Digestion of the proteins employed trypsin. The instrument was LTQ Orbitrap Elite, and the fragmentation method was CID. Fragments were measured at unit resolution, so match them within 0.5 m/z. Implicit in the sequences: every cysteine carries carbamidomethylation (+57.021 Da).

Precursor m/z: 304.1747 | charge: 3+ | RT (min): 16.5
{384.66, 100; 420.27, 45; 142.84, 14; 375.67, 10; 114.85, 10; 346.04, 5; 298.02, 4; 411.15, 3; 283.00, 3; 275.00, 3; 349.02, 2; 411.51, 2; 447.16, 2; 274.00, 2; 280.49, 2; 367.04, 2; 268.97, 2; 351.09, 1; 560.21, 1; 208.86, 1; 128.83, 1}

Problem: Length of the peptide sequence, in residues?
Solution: Residue count: 10.

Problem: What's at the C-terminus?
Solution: Lysine (K)

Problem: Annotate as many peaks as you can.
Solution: {"a2": 114.85, "b2": 142.84, "y3": 275.00, "b6(2+)": 283.00, "parent-H2O(3+)": 298.02, "y4": 346.04, "y7(2+)": 349.02, "b4": 351.09, "y8-H2O(2+)": 375.67, "y8(2+)": 384.66, "y9-H2O(2+)": 411.15, "y9(2+)": 420.27, "y5": 447.16, "y6": 560.21}

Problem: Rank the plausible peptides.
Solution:
1. AAAHLTAGAK [99%]

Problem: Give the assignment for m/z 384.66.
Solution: m/z 384.66 is labelled y8(2+), which refers to the last 8 residues (AHLTAGAK), charge 2+.

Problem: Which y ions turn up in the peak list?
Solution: y3, y4, y5, y6, y7, y8 and y9.

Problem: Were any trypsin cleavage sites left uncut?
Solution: No missed cleavages.

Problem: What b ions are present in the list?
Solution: b2, b4 and b6.